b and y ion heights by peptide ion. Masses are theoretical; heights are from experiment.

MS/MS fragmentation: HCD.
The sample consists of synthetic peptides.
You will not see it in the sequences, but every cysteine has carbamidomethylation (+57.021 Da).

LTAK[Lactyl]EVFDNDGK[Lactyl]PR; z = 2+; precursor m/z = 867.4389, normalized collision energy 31
175.12 : 0.25 [y1]
215.14 : 0.37 [b2]
272.17 : 0.97 [y2]
431.24 : 0.01 [b7^2]
472.29 : 0.07 [y3]
486.29 : 0.13 [b4]
529.31 : 0.52 [y4]
615.33 : 0.12 [b5]
631.80 : 0.01 [b11^2]
644.34 : 0.19 [y5]
714.40 : 0.07 [b6]
724.85 : 0.03 [y11^2]
758.38 : 0.27 [y6]
873.41 : 0.33 [y7]
976.50 : 0.01 [b8]
1020.47 : 1.00 [y8]
1119.54 : 0.68 [y9]
1205.57 : 0.01 [b10]
1248.59 : 0.50 [y10]
1448.70 : 0.05 [y11]
1462.71 : 0.01 [b12]
1519.74 : 0.07 [y12]
1559.76 : 0.01 [b13]
1620.79 : 0.01 [y13]

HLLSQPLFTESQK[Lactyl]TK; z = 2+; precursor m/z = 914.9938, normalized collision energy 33
147.11 : 0.11 [y1]
248.16 : 0.09 [y2]
251.15 : 1.00 [b2]
364.23 : 0.18 [b3]
448.28 : 0.10 [y3]
451.27 : 0.06 [b4]
579.32 : 0.19 [b5]
663.37 : 0.18 [y5]
893.46 : 0.15 [y7]
936.53 : 0.05 [b8]
1040.53 : 0.13 [y8]
1153.61 : 0.12 [y9]
1250.66 : 0.74 [y10]
1465.75 : 0.27 [y12]
1578.84 : 0.33 [y13]

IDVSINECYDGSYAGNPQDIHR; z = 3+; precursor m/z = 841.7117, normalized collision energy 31
175.12 : 0.40 [y1]
229.12 : 0.72 [b2]
312.18 : 0.27 [y2]
328.19 : 0.19 [b3]
383.20 : 0.28 [y6^2]
415.22 : 0.19 [b4]
425.26 : 0.25 [y3]
440.23 : 0.03 [y7^2]
468.74 : 0.01 [y8^2]
504.25 : 0.01 [y9^2]
528.30 : 0.06 [b5]
540.29 : 0.18 [y4]
585.79 : 0.03 [y10^2]
629.30 : 0.01 [y11^2]
642.35 : 0.01 [b6]
657.81 : 0.05 [y12^2]
668.35 : 0.13 [y5]
715.33 : 0.01 [y13^2]
765.40 : 1.00 [y6]
771.39 : 0.04 [b7]
796.86 : 0.02 [y14^2]
876.87 : 0.11 [y15^2]
879.44 : 0.18 [y7]
931.42 : 0.01 [b8]
936.46 : 0.54 [y8]
941.39 : 0.01 [y16^2]
998.42 : 0.16 [y17^2]
1007.50 : 0.29 [y9]
1054.96 : 0.05 [y18^2]
1094.48 : 0.01 [b9]
1098.47 : 0.11 [y19^2]
1148.01 : 0.04 [y20^2]
1170.57 : 0.09 [y10]
1209.51 : 0.01 [b10]
1257.60 : 0.06 [y11]
1266.53 : 0.01 [b11]
1314.62 : 0.12 [y12]
1353.56 : 0.01 [b12]
1429.65 : 0.10 [y13]
1592.71 : 0.08 [y14]
1644.68 : 0.01 [b15]
1752.74 : 0.02 [y15]
1983.84 : 0.01 [b18]
1995.82 : 0.01 [y17]

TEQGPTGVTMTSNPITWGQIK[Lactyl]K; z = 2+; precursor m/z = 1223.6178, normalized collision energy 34
147.11 : 0.40 [y1]
347.23 : 0.94 [y2]
645.39 : 1.00 [y5]
932.52 : 0.71 [y7]
1142.66 : 1.00 [y9]
1256.70 : 0.52 [y10]
1676.87 : 0.63 [y14]

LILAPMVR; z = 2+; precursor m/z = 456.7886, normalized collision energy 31
175.12 : 0.13 [y1]
227.18 : 0.43 [b2]
251.64 : 0.09 [y4^2]
274.19 : 0.01 [y2]
340.26 : 0.06 [b3]
405.23 : 0.01 [y3]
411.30 : 0.01 [b4]
502.28 : 0.35 [y4]
573.32 : 0.29 [y5]
686.40 : 1.00 [y6]
799.49 : 0.04 [y7]

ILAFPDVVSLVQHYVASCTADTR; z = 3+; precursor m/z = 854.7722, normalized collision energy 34
175.12 : 0.21 [y1]
227.18 : 1.00 [b2]
276.17 : 0.67 [y2]
298.21 : 0.63 [b3]
810.34 : 0.15 [y7]
855.50 : 0.15 [b8]
881.38 : 0.24 [y8]
980.45 : 0.32 [y9]
1059.52 : 0.43 [y19^2]
1086.56 : 0.12 [b20^2]
1143.51 : 0.34 [y10]
1168.57 : 0.10 [y21^2]
1280.57 : 0.35 [y11]
1408.63 : 0.27 [y12]
1507.70 : 0.22 [y13]
1707.81 : 0.14 [y15]

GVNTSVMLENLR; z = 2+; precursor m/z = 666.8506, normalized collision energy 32
175.12 : 0.30 [y1]
271.14 : 0.12 [b3]
288.20 : 0.10 [y2]
372.19 : 0.08 [b4]
388.21 : 0.08 [y6^2]
402.25 : 0.23 [y3]
459.22 : 0.05 [b5]
531.29 : 0.32 [y4]
558.29 : 0.05 [b6]
644.37 : 0.21 [y5]
775.41 : 1.00 [y6]
874.48 : 0.65 [y7]
961.51 : 0.81 [y8]
1062.56 : 0.15 [y9]
1176.60 : 0.19 [y10]

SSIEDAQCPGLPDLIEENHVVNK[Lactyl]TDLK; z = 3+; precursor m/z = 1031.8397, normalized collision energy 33
147.11 : 0.23 [y1]
175.07 : 0.13 [b2]
260.20 : 0.32 [y2]
288.16 : 0.30 [b3]
375.22 : 0.12 [y3]
417.20 : 0.18 [b4]
476.27 : 0.23 [y4]
532.22 : 0.11 [b5]
603.26 : 0.24 [b6]
790.43 : 0.39 [y6]
862.46 : 0.13 [y14^2]
889.50 : 0.24 [y7]
968.50 : 0.87 [y16^2]
988.57 : 0.18 [y8]
1053.56 : 0.13 [y18^2]
1102.08 : 1.00 [y19^2]
1125.63 : 0.12 [y9]
1239.67 : 0.21 [y10]
1368.71 : 0.13 [y11]
1497.75 : 0.25 [y12]
1610.84 : 0.12 [y13]
1936.00 : 0.19 [y16]

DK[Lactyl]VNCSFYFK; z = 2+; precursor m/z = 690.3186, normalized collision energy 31
147.11 : 0.11 [y1]
294.18 : 0.12 [y2]
316.15 : 0.41 [b2]
388.67 : 0.02 [b6^2]
415.22 : 0.06 [b3]
457.24 : 0.11 [y3]
604.31 : 0.03 [y4]
617.27 : 0.01 [b9^2]
691.34 : 1.00 [y5]

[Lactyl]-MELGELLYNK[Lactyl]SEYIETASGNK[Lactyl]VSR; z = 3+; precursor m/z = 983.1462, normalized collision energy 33
175.12 : 0.16 [y1]
262.15 : 0.27 [y2]
361.22 : 0.11 [y3]
561.34 : 0.10 [y4]
668.33 : 0.03 [b10^2]
675.38 : 0.14 [y5]
732.40 : 0.54 [y6]
819.43 : 1.00 [y7]
890.47 : 0.56 [y8]
991.52 : 0.56 [y9]
1120.56 : 0.83 [y10]
1233.64 : 0.32 [y11]
1396.71 : 0.28 [y12]
1525.75 : 0.12 [y13]
1612.78 : 0.18 [y14]
1812.90 : 0.05 [y15]

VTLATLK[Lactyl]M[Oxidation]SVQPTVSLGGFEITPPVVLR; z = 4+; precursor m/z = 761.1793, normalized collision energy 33
175.12 : 0.08 [y1]
201.12 : 0.12 [b2]
292.20 : 0.08 [y5^2]
314.21 : 0.08 [b3]
340.73 : 0.43 [y6^2]
391.25 : 0.05 [y7^2]
486.29 : 0.07 [b5]
583.39 : 0.23 [y5]
599.38 : 0.05 [b6]
680.45 : 1.00 [y6]
781.49 : 0.55 [y7]
799.49 : 0.06 [b7]
894.58 : 0.20 [y8]
946.53 : 0.07 [b8]
1023.62 : 0.14 [y9]
1033.56 : 0.05 [b9]
1170.69 : 0.05 [y10]
1227.71 : 0.05 [y11]
1260.69 : 0.09 [b11]
1284.73 : 0.15 [y12]

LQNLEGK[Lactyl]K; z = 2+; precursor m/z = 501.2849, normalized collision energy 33
147.11 : 0.15 [y1]
242.15 : 0.36 [b2]
323.69 : 0.01 [y5^2]
347.23 : 0.09 [y2]
356.19 : 0.12 [b3]
404.25 : 0.44 [y3]
444.74 : 0.03 [y7^2]
469.28 : 0.01 [b4]
533.29 : 0.32 [y4]
646.38 : 0.23 [y5]
760.42 : 1.00 [y6]
888.48 : 0.18 [y7]

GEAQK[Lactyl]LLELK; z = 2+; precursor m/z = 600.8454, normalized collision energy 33
147.11 : 0.65 [y1]
187.07 : 1.00 [b2]
258.11 : 0.31 [b3]
260.20 : 0.69 [y2]
386.17 : 0.06 [b4]
389.24 : 0.37 [y3]
408.27 : 0.05 [y6^2]
472.29 : 0.08 [y7^2]
502.32 : 0.55 [y4]
507.81 : 0.06 [y8^2]
586.28 : 0.08 [b5]
615.41 : 0.51 [y5]
699.37 : 0.06 [b6]
815.52 : 1.00 [y6]
943.58 : 0.28 [y7]
1014.62 : 0.48 [y8]